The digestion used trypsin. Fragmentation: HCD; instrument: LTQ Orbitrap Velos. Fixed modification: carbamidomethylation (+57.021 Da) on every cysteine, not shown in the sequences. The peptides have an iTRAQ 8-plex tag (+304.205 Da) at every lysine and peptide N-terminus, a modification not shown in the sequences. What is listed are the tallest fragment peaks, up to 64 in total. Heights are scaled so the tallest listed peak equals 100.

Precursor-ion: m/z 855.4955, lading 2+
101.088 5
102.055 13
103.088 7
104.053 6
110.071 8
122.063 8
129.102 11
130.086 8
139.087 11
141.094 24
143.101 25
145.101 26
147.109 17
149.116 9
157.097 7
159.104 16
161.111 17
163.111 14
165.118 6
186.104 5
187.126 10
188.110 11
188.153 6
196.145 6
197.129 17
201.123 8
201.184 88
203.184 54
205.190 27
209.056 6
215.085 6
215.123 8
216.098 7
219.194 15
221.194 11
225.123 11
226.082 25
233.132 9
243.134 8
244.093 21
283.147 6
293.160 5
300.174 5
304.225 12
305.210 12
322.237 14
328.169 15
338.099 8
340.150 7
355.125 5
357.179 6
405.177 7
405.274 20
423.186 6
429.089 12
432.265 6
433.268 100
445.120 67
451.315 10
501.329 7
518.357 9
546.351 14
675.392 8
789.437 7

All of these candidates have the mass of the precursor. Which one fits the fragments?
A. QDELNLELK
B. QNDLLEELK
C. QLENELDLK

QLENELDLK, listed as C. Matched b and y ions per candidate: 2 for A, 2 for B and 5 for C.

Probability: 0.99
Fragment matches: 451.32: y1 | 433.27: b1 | 546.35: b2 | 675.39: b3 | 789.44: b4 | 405.27: a1 | 518.36: a2 | 102.06: imm. E | 305.21: intact tag